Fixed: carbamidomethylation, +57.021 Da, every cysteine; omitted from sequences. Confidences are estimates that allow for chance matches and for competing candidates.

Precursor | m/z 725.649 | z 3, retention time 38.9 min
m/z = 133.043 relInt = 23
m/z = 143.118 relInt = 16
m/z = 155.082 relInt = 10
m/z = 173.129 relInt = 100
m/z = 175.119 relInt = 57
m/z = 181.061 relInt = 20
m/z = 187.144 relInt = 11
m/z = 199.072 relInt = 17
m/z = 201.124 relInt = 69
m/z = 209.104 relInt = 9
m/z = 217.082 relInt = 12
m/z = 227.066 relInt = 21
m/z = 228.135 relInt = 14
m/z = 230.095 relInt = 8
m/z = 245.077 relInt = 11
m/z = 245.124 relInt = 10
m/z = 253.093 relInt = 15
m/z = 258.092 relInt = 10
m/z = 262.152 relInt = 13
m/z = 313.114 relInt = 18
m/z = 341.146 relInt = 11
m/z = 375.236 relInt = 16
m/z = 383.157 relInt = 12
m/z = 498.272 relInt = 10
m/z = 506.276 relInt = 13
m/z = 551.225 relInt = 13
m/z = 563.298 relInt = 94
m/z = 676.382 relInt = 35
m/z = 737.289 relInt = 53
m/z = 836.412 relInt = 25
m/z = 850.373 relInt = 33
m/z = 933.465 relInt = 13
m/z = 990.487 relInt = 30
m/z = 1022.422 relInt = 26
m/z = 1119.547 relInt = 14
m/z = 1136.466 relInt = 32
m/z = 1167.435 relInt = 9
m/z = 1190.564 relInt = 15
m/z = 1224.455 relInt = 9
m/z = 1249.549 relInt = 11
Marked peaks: 175.12 [y1]; 262.15 [y2]; 375.24 [y3]; 506.28 [y4]; 563.30 [y5]; 676.38 [y6]; 836.41 [y7]; 933.47 [y8]; 990.49 [y9]; 1190.56 [y11]; 245.08 [b2]; 245.12 [y2-17]; 227.07 [b2-18]; 1167.44 [b10-18]; 1224.46 [b11-18]; 217.08 [a2]; 155.08 [int GP]; 209.10 [int HA]; 230.10 [int PC-28]; 253.09 [int DH]; 258.09 [int PC]; 133.04 [immonium C(cam)]
Sequences that fit:
1. EDSCQLDHAEGPCLGMISR, 99%
Modified residues: only the fixed ones
Theoretical neutral mass: 2173.9191 Da
Bonds covered: 11 of 18
Protein: Protein AMBP (AMBP, A0A5F5PEG5)
Position in protein: 228-246
Observed mass: 2173.925 Da
Order not shown by the fragments: E1-D2, S3-H8, A9-E10
Likely co-fragmented peptide: SLLNGDIGECTDR (2+), giving 201.12 [b2]; 551.23 [y4]; 737.29 [y6]; 850.37 [y7]; 1022.42 [y9]; 1136.47 [y10]; 1249.55 [y11]

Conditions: The biological material was derived from Equus caballus. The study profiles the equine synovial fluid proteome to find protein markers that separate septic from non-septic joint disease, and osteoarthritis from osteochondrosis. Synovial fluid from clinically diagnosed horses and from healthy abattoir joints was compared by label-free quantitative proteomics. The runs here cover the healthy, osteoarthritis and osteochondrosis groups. For digestion, trypsin was used. What were the spectra measured on? Q Exactive.